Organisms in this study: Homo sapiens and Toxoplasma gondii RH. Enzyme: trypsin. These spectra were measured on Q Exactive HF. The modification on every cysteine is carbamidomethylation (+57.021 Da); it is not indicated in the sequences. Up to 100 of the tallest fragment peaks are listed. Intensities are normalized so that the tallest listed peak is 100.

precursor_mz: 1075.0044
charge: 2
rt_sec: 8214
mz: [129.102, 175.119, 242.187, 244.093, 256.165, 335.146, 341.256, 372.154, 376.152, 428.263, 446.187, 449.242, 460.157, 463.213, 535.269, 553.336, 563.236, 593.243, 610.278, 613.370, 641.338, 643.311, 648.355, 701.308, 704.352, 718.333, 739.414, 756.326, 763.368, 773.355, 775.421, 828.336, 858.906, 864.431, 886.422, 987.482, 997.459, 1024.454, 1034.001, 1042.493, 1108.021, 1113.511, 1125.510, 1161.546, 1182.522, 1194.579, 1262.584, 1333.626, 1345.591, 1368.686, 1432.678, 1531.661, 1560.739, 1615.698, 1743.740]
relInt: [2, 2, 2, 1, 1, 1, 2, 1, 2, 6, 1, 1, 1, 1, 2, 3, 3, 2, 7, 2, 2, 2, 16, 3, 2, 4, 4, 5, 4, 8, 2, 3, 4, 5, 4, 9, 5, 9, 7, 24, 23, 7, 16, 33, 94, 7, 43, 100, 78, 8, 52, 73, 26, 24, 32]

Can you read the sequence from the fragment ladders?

The precursor is at m/z 1075.0044, its charge is 2+, and its neutral mass is 2147.994 Da.

From a start of water plus a proton (19.018), the y ions read from the C-terminal end:
y1 175.119: +156.101 = R
y2 335.146: +160.027 = C(+57.02)
y3 463.213: +128.067 = Q
y4 610.278: +147.065 = F
y5 773.355: +163.077 = Y
y6 886.422: +113.067 = L/I
y7 987.482: +101.060 = T
y9 1161.546: +174.064 = a mass that would fit S + S
y10 1262.584: +101.038 = T
y11 1333.626: +71.042 = A
y12 1432.678: +99.052 = V
y13 1560.739: +128.061 = Q
The whole peptide (MH+) lies 588.26 above the last y ion, matching a gap that this step does not resolve

These steps get as far as (588.26 Da)QVAT(174.064 Da)TLYFQCR, leaving the gaps open. Leu and Ile weigh the same, so both are written L.

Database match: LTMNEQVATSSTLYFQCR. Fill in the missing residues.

588.26: LTMNE, 588.258 by calculation
174.064: SS, 174.064 by calculation
The peptide's calculated mass is 2147.998 Da.

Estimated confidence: almost certain, 99%
Matched peaks: 175.12 y1 | 335.15 y2 | 463.21 y3 | 610.28 y4 | 773.36 y5 | 886.42 y6 | 987.48 y7 | 1161.55 y9 | 1262.58 y10 | 1333.63 y11 | 1432.68 y12 | 1560.74 y13 | 446.19 y3-NH3 | 593.24 y4-NH3 | 756.33 y5-NH3 | 372.15 internal NEQ